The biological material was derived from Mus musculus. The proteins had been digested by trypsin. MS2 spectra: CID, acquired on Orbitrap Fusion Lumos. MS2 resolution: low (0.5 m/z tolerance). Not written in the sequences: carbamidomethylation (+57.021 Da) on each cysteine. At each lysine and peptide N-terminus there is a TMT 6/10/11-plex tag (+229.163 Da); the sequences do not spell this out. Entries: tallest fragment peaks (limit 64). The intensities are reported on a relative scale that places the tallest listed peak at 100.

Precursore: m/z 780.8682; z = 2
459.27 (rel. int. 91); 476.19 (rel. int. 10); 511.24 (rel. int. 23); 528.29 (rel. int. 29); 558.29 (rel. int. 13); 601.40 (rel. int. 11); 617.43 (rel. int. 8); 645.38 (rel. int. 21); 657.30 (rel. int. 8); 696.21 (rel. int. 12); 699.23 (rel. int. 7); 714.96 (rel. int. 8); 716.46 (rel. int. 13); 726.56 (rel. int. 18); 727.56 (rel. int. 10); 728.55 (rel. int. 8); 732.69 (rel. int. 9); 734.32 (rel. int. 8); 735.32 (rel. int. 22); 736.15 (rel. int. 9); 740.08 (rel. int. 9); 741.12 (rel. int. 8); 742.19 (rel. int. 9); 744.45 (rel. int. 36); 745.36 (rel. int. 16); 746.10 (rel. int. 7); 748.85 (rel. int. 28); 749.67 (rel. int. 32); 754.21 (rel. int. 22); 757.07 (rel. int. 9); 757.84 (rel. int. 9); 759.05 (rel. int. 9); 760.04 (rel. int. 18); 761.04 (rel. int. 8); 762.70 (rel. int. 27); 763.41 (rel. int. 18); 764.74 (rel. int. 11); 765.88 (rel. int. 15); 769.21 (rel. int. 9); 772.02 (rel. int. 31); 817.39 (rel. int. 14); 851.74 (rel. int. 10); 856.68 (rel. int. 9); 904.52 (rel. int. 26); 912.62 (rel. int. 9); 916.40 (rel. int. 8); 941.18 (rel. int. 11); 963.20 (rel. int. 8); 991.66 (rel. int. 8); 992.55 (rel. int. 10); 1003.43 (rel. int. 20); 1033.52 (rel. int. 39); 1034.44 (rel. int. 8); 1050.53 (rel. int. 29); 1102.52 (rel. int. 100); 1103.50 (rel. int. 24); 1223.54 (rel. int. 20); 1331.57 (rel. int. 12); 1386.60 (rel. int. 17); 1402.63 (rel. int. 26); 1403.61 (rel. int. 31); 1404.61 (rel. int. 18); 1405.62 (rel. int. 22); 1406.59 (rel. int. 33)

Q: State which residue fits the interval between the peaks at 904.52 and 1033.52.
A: The residue matching the gap of 129.00 is glutamate (E), residue mass 129.04.

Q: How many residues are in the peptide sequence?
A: 11 amino acid residues.

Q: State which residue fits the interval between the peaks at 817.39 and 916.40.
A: The observed gap, 99.01, agrees with the residue mass of valine (V), 99.07.

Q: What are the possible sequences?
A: GGDVSVCEW(+3.99)YR
Chance of being right: 0.90

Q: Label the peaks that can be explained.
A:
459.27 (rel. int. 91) b3; 476.19 (rel. int. 10) none; 511.24 (rel. int. 23) y3-17; 528.29 (rel. int. 29) y3; 558.29 (rel. int. 13) b4; 601.40 (rel. int. 11) none; 617.43 (rel. int. 8) a5; 645.38 (rel. int. 21) b5; 657.30 (rel. int. 8) y4; 696.21 (rel. int. 12) none; 699.23 (rel. int. 7) none; 714.96 (rel. int. 8) none; 716.46 (rel. int. 13) a6; 726.56 (rel. int. 18) none; 727.56 (rel. int. 10) none; 728.55 (rel. int. 8) none; 732.69 (rel. int. 9) none; 734.32 (rel. int. 8) none; 735.32 (rel. int. 22) none; 736.15 (rel. int. 9) none; 740.08 (rel. int. 9) none; 741.12 (rel. int. 8) none; 742.19 (rel. int. 9) none; 744.45 (rel. int. 36) b6; 745.36 (rel. int. 16) b6 M+1; 746.10 (rel. int. 7) none; 748.85 (rel. int. 28) none; 749.67 (rel. int. 32) none; 754.21 (rel. int. 22) none; 757.07 (rel. int. 9) none; 757.84 (rel. int. 9) none; 759.05 (rel. int. 9) none; 760.04 (rel. int. 18) none; 761.04 (rel. int. 8) none; 762.70 (rel. int. 27) none; 763.41 (rel. int. 18) none; 764.74 (rel. int. 11) none; 765.88 (rel. int. 15) none; 769.21 (rel. int. 9) none; 772.02 (rel. int. 31) precursor-18^2; 817.39 (rel. int. 14) y5; 851.74 (rel. int. 10) none; 856.68 (rel. int. 9) none; 904.52 (rel. int. 26) b7; 912.62 (rel. int. 9) none; 916.40 (rel. int. 8) y6; 941.18 (rel. int. 11) none; 963.20 (rel. int. 8) none; 991.66 (rel. int. 8) none; 992.55 (rel. int. 10) none; 1003.43 (rel. int. 20) y7; 1033.52 (rel. int. 39) b8; 1034.44 (rel. int. 8) b8 M+1; 1050.53 (rel. int. 29) none; 1102.52 (rel. int. 100) y8; 1103.50 (rel. int. 24) y8 M+1; 1223.54 (rel. int. 20) b9; 1331.57 (rel. int. 12) none; 1386.60 (rel. int. 17) b10; 1402.63 (rel. int. 26) none; 1403.61 (rel. int. 31) none; 1404.61 (rel. int. 18) none; 1405.62 (rel. int. 22) none; 1406.59 (rel. int. 33) none

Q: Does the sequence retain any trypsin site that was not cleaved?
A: It has none.

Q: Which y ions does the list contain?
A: y3, y4, y5, y6, y7 and y8.